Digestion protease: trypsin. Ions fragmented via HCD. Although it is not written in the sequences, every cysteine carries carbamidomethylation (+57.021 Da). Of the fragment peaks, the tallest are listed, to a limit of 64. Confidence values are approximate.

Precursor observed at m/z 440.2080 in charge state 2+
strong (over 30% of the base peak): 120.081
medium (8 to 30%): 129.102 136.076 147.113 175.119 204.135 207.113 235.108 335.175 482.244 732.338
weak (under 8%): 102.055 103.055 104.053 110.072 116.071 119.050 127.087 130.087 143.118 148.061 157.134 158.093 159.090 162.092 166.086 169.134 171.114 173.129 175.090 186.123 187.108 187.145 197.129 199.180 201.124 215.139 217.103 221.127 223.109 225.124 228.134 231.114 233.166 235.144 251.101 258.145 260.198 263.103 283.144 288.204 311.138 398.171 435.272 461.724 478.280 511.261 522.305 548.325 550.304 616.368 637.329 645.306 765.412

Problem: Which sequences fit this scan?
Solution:
#1 FSYFMGK (near certain, 99%)

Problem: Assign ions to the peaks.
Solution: y1 (147.113), y2 (204.135), y3 (335.175), y4 (482.244), y5 (645.306), y6 (732.338), b2 (235.108), b3 (398.171), y1-H2O (129.102), y1-NH3 (130.087), y2-H2O (186.123), y2-NH3 (187.108), a2 (207.113), internal-SY-CO (223.109), internal-SY (251.101), internal-YF-CO (283.144), internal-YF (311.138), Imm-M (104.053), Imm-F (120.081), Imm-Y (136.076)

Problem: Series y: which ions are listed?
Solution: y1, y2, y3, y4, y5 and y6.

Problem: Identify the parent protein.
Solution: Complement component C9 (C9, P06683, Mus musculus), residues 270 to 276.

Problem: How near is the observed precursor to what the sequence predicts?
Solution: Theoretical m/z = 440.2071, thus error = +2.0 ppm.